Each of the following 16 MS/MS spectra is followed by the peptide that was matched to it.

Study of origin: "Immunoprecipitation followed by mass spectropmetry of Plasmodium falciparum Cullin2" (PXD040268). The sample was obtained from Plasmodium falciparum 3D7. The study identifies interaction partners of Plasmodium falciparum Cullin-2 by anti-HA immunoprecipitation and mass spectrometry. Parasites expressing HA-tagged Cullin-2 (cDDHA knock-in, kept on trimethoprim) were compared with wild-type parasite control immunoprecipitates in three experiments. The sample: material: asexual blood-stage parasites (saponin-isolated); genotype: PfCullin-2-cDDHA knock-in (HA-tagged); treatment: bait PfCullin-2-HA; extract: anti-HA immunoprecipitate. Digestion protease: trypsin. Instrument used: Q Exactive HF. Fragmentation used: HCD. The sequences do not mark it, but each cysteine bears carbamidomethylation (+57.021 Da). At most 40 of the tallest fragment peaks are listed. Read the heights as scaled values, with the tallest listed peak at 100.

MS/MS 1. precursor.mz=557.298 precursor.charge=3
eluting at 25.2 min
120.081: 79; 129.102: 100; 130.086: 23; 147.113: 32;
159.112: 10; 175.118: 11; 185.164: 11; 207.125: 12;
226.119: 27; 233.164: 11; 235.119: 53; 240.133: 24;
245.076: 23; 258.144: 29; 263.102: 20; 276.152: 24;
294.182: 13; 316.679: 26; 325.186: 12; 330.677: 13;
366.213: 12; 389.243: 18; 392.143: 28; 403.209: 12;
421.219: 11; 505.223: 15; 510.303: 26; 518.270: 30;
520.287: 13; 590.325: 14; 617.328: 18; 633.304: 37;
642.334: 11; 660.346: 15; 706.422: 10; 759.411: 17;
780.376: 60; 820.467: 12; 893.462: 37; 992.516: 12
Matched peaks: [(147.113, "y1"), (276.152, "y2"), (389.243, "y3"), (633.304, "y5"), (780.376, "y6"), (893.462, "y7"), (992.516, "y8"), (258.144, "b2"), (129.102, "y1-H2O"), (130.086, "y1-NH3"), (240.133, "b2-H2O"), (660.346, "b6-H2O"), (330.677, "b6-H2O++"), (759.411, "b7-H2O"), (207.125, "internal-PH-CO"), (235.119, "internal-PH"), (245.076, "internal-DE"), (263.102, "internal-FD"), (392.143, "internal-FDE"), (421.219, "internal-PHSV"), (520.287, "internal-PHSVV"), (120.081, "imm. F")]
Best candidate: EKPHSVVLFDELEK, probability 99%
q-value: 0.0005

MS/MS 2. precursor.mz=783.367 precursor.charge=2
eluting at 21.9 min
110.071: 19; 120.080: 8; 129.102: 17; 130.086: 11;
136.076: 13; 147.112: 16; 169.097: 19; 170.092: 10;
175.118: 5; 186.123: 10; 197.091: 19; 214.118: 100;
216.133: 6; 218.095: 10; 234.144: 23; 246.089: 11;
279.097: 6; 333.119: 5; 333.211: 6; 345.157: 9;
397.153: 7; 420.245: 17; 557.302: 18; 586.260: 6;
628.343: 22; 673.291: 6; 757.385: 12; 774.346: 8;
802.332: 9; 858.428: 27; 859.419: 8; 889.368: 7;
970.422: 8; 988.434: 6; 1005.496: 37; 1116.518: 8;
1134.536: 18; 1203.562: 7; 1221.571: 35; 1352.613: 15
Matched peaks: [(147.112, "y1"), (234.144, "y2"), (333.211, "y3"), (420.245, "y4"), (557.302, "y5"), (628.343, "y6"), (757.385, "y7"), (858.428, "y8"), (1005.496, "y9"), (1134.536, "y10"), (1221.571, "y11"), (1352.613, "y12"), (214.118, "b2"), (345.157, "b3"), (129.102, "y1-H2O"), (130.086, "y1-NH3"), (216.133, "y2-H2O"), (1116.518, "y10-H2O"), (1203.562, "y11-H2O"), (197.091, "b2-NH3"), (186.123, "a2"), (218.095, "internal-NM-CO"), (246.089, "internal-NM"), (333.119, "internal-NMS"), (110.071, "imm. H"), (120.080, "imm. F")]
Best candidate: VNMSEFTEAHSVSK, probability 99%
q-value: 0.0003

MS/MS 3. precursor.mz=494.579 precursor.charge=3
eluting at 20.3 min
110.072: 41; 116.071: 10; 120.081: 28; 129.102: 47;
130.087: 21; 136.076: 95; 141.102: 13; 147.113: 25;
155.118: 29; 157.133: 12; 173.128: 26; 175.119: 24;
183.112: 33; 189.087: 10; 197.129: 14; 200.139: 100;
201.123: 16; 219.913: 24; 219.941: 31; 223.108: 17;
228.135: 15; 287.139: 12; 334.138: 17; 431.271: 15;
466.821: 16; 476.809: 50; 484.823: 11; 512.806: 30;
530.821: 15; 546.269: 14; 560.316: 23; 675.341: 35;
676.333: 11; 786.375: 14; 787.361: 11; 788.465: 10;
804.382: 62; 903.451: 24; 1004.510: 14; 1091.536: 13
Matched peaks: [(147.113, "y1"), (431.271, "y3"), (560.316, "y4"), (675.341, "y5"), (804.382, "y6"), (903.451, "y7"), (1004.510, "y8"), (1091.536, "y9"), (546.269, "y9++"), (228.135, "b2"), (129.102, "y1-H2O"), (130.087, "y1-NH3"), (786.375, "y6-H2O"), (787.361, "y6-NH3"), (200.139, "a2"), (173.128, "internal-TV-CO"), (183.112, "internal-TV-H2O"), (189.087, "internal-ST"), (201.123, "internal-TV"), (136.076, "imm. Y")]
Best candidate: NLYSTVEDEQRK, probability 99%
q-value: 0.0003

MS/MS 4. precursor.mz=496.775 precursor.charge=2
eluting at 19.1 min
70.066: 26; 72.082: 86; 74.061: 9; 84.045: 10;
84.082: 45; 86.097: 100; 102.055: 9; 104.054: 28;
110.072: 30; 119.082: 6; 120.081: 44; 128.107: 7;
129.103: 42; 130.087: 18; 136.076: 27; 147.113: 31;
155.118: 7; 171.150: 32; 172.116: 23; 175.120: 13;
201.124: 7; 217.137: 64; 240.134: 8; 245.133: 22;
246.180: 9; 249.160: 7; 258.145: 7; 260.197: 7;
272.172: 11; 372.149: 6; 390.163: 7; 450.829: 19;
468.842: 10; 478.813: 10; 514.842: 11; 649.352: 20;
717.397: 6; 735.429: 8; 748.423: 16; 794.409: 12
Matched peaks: [(147.113, "y1"), (260.197, "y2"), (649.352, "y7"), (748.423, "y8"), (245.133, "b2"), (129.103, "y1-H2O"), (130.087, "y1-NH3"), (217.137, "a2"), (72.082, "imm. V"), (84.082, "imm. K-NH3"), (86.097, "imm. L/I"), (104.054, "imm. M")]
Best candidate: MLVSSSGAIK, probability 90%
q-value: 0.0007

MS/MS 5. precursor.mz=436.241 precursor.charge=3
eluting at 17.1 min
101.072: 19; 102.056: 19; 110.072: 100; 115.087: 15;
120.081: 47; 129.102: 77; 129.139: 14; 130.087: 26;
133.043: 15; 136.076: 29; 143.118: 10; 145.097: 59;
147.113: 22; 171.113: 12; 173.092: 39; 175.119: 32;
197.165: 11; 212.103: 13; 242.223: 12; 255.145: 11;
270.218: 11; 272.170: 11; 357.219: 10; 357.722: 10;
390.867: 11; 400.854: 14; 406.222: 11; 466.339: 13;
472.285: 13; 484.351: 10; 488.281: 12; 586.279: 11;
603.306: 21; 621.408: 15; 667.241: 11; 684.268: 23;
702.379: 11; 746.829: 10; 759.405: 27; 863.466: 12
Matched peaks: [(147.113, "y1"), (863.466, "y7"), (173.092, "b2"), (129.102, "y1-H2O"), (130.087, "y1-NH3"), (145.097, "a2"), (102.056, "imm. E"), (133.043, "imm. C(cam)")]
Best candidate: TATAVCLESVKK, probability 90%
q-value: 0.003

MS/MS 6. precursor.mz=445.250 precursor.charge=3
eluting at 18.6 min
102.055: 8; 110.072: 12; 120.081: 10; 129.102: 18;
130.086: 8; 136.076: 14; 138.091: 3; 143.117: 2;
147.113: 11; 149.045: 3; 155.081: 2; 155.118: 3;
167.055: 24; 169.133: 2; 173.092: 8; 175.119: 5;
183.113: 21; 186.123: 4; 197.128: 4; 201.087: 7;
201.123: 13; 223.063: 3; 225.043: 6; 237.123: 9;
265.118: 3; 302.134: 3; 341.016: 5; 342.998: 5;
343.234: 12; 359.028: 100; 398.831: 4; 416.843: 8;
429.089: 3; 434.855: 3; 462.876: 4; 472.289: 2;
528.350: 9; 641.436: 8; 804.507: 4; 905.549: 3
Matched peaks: [(147.113, "y1"), (343.234, "y3"), (528.350, "y5"), (641.436, "y6"), (804.507, "y7"), (905.549, "y8"), (129.102, "y1-H2O"), (130.086, "y1-NH3"), (102.055, "a1"), (201.123, "a2"), (302.134, "internal-AET"), (136.076, "imm. Y")]
Best candidate: EVAETYLGKPVK, probability 99%
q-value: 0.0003

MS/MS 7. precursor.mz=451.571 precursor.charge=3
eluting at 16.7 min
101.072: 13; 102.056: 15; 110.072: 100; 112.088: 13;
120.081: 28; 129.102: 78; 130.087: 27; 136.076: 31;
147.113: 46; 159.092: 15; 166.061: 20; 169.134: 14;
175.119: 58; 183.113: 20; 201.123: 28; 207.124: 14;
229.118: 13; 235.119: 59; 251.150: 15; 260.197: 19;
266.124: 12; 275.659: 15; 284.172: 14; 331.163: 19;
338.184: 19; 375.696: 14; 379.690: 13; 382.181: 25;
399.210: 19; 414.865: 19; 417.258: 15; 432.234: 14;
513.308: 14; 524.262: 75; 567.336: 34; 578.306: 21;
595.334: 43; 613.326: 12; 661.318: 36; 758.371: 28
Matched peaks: [(175.119, "y1"), (338.184, "y2"), (524.262, "y3"), (661.318, "y4"), (331.163, "y4++"), (758.371, "y5"), (379.690, "y5++"), (399.210, "b3"), (595.334, "b5"), (382.181, "b3-NH3"), (578.306, "b5-NH3"), (101.072, "a1"), (567.336, "a5"), (207.124, "internal-PH-CO"), (235.119, "internal-PH"), (110.072, "imm. H"), (112.088, "imm. R-NH3"), (136.076, "imm. Y"), (159.092, "imm. W")]
Best candidate: QNRPVPHWYR, probability 99%
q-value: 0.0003

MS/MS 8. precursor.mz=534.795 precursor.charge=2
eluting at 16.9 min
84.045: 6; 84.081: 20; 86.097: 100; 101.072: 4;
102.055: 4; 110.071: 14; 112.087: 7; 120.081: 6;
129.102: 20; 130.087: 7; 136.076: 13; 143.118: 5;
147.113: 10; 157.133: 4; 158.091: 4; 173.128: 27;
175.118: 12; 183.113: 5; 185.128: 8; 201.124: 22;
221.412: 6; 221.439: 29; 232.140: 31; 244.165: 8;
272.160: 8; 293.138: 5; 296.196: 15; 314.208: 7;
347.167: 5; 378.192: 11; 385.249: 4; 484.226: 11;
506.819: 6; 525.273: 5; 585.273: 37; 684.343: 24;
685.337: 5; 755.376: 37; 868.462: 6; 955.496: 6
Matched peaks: [(175.118, "y1"), (232.140, "y2"), (347.167, "y3"), (484.226, "y4"), (585.273, "y5"), (293.138, "y5++"), (684.343, "y6"), (755.376, "y7"), (378.192, "y7++"), (868.462, "y8"), (955.496, "y9"), (201.124, "b2"), (314.208, "b3"), (385.249, "b4"), (158.091, "y1-NH3"), (183.113, "b2-H2O"), (296.196, "b3-H2O"), (173.128, "a2"), (157.133, "internal-IA-CO"), (185.128, "internal-IA"), (272.160, "internal-SIA"), (86.097, "imm. L/I"), (110.071, "imm. H"), (112.087, "imm. R-NH3")]
Best candidate: LSIAVTHDGR, probability 99%
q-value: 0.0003

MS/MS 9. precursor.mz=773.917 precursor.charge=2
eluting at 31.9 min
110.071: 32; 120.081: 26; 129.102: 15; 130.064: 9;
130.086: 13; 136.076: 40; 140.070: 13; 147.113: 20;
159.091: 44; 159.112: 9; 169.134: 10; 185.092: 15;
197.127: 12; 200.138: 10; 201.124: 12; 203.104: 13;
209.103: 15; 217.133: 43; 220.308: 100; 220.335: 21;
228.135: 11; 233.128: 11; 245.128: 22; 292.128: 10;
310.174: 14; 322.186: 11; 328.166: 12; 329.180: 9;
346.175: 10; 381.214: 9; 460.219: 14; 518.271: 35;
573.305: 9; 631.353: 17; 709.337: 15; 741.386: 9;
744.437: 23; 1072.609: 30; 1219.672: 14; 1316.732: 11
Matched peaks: [(147.113, "y1"), (310.174, "y2"), (381.214, "y3"), (518.271, "y4"), (631.353, "y5"), (744.437, "y6"), (1072.609, "y9"), (1219.672, "y10"), (1316.732, "y11"), (129.102, "y1-H2O"), (130.086, "y1-NH3"), (203.104, "a2"), (322.186, "internal-IHA"), (328.166, "internal-TPF-H2O"), (329.180, "internal-TNI"), (346.175, "internal-TPF"), (460.219, "internal-PFTN"), (573.305, "internal-PFTNI"), (110.071, "imm. H"), (120.081, "imm. F"), (136.076, "imm. Y")]
Best candidate: ETPFTNILIHAYK, probability 99%
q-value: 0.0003

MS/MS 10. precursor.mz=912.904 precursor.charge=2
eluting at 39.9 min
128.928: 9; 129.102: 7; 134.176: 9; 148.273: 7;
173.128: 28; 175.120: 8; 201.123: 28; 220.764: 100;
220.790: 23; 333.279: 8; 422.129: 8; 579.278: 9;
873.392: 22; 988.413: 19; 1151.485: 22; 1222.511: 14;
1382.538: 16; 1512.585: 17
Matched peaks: [(175.120, "y1"), (579.278, "y4"), (873.392, "y6"), (988.413, "y7"), (1151.485, "y8"), (1222.511, "y9"), (1382.538, "y10"), (201.123, "b2"), (173.128, "a2")]
Best candidate: SLIECAYDMYFEQR, probability 99%
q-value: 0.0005

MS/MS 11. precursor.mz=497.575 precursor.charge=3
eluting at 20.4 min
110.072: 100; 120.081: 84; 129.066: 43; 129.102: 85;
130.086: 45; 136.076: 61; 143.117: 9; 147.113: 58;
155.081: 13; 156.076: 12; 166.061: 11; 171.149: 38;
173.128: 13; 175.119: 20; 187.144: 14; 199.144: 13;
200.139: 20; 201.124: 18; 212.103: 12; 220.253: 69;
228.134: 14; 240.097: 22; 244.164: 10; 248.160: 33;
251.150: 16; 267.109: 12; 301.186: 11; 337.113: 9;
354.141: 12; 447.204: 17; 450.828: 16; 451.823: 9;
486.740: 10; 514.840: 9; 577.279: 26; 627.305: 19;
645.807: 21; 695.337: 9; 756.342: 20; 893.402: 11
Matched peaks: [(147.113, "y1"), (248.160, "y2"), (627.305, "y5"), (756.342, "y6"), (893.402, "y7"), (447.204, "y7++"), (129.102, "y1-H2O"), (130.086, "y1-NH3"), (240.097, "b2-H2O"), (354.141, "b3-H2O"), (110.072, "imm. H"), (136.076, "imm. Y")]
Best candidate: EQNILHEYSETK, probability 90%
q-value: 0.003

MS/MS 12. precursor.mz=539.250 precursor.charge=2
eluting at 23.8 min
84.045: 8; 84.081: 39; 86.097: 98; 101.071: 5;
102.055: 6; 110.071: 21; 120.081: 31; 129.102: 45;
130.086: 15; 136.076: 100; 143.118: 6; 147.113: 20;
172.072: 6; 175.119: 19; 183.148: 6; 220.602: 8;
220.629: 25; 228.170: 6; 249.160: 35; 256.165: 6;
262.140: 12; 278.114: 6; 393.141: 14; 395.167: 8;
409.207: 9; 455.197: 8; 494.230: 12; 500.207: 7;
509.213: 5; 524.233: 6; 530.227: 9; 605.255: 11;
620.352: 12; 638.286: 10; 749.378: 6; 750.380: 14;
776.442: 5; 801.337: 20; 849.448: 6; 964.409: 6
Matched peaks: [(147.113, "y1"), (262.140, "y2"), (409.207, "y3"), (524.233, "y4"), (638.286, "y5"), (801.337, "y6"), (964.409, "y7"), (129.102, "y1-H2O"), (130.086, "y1-NH3"), (249.160, "a2"), (278.114, "internal-YN"), (393.141, "internal-YND"), (84.081, "imm. K-NH3"), (86.097, "imm. L/I"), (120.081, "imm. F"), (136.076, "imm. Y")]
Best candidate: LYYNDFDK, probability 99%
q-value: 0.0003

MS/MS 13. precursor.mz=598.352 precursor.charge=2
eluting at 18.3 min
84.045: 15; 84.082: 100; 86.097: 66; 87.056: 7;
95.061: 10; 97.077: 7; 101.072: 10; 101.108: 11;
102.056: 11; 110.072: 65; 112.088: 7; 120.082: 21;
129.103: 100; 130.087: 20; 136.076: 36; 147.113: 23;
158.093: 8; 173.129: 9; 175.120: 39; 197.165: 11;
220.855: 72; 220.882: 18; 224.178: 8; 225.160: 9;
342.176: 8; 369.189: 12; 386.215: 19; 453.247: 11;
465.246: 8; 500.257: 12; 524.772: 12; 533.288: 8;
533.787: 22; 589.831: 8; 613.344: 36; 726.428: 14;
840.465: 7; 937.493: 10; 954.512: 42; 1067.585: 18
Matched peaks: [(175.120, "y1"), (386.215, "y3"), (500.257, "y4"), (613.344, "y5"), (726.428, "y6"), (840.465, "y7"), (954.512, "y8"), (1067.585, "y9"), (158.093, "y1-NH3"), (369.189, "y3-NH3"), (937.493, "y8-NH3"), (224.178, "b2-H2O"), (225.160, "b2-NH3"), (453.247, "b4-NH3"), (101.108, "a1"), (589.831, "p-NH3++"), (342.176, "internal-LNN"), (84.082, "imm. K-NH3"), (86.097, "imm. L/I"), (87.056, "imm. N"), (112.088, "imm. R-NH3")]
Best candidate: KLNNILNPNR, probability 99%
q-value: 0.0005

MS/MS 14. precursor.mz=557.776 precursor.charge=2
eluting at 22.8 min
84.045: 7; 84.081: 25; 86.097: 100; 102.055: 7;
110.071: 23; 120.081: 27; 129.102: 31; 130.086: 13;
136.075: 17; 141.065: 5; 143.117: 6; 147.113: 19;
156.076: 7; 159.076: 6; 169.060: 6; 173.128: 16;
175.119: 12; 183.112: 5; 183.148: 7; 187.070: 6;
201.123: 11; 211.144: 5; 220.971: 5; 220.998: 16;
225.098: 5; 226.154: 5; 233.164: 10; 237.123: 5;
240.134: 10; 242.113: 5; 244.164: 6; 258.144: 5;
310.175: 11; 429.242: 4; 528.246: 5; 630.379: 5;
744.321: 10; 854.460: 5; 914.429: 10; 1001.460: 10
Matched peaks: [(147.113, "y1"), (310.175, "y2"), (528.246, "y4"), (744.321, "y6"), (914.429, "y8"), (1001.460, "y9"), (201.123, "b2"), (258.144, "b3"), (129.102, "y1-H2O"), (130.086, "y1-NH3"), (183.112, "b2-H2O"), (240.134, "b3-H2O"), (173.128, "a2"), (84.045, "imm. E-H2O"), (84.081, "imm. K-NH3"), (86.097, "imm. L/I"), (102.055, "imm. E"), (136.075, "imm. Y")]
Best candidate: LSGLSESMYK, probability 99%
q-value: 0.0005

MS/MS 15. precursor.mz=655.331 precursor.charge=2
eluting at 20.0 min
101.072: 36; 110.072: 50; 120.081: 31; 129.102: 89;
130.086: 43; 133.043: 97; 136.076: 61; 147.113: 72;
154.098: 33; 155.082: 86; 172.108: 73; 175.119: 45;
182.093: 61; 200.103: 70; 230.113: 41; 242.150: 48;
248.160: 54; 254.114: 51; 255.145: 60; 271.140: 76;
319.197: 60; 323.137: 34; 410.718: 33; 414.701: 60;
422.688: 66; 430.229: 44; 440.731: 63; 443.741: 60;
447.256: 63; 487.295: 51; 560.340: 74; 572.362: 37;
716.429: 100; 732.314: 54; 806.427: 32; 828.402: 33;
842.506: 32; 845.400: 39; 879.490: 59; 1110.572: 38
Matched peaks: [(147.113, "y1"), (248.160, "y2"), (319.197, "y3"), (447.256, "y4"), (560.340, "y5"), (716.429, "y7"), (879.490, "y8"), (200.103, "b2"), (271.140, "b3"), (129.102, "y1-H2O"), (130.086, "y1-NH3"), (430.229, "y4-NH3"), (182.093, "b2-H2O"), (254.114, "b3-NH3"), (732.314, "b7-H2O"), (845.400, "b8-H2O"), (101.072, "a1"), (172.108, "a2"), (242.150, "internal-IQ"), (133.043, "imm. C(cam)"), (136.076, "imm. Y")]
Best candidate: QAACYGVIQATK, probability 99%
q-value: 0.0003

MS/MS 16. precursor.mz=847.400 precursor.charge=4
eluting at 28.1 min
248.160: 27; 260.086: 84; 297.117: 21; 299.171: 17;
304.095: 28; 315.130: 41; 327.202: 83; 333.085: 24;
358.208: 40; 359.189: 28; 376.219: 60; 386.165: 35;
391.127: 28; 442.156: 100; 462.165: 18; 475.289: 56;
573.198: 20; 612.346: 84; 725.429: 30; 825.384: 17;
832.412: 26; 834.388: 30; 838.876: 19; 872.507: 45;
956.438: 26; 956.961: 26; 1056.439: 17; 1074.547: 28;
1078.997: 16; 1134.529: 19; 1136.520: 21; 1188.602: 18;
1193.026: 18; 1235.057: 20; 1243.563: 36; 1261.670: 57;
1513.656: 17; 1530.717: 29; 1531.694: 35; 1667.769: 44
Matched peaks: [(248.160, "y2"), (376.219, "y3"), (475.289, "y4"), (612.346, "y5"), (725.429, "y6"), (872.507, "y7"), (1074.547, "y9"), (1188.602, "y10"), (1530.717, "y13"), (1667.769, "y14"), (834.388, "y14++"), (1078.997, "y18++"), (1193.026, "y20++"), (1243.563, "y21++"), (327.202, "b3"), (358.208, "y3-H2O"), (359.189, "y3-NH3"), (825.384, "y14-H2O++"), (1235.057, "y21-NH3++"), (260.086, "internal-SDG"), (299.171, "internal-VQA"), (304.095, "internal-DGM"), (391.127, "internal-SDGM")]
Best candidate: VVQASDGMITNNNMMIHNNNNSDFLHVQTK, probability 90%
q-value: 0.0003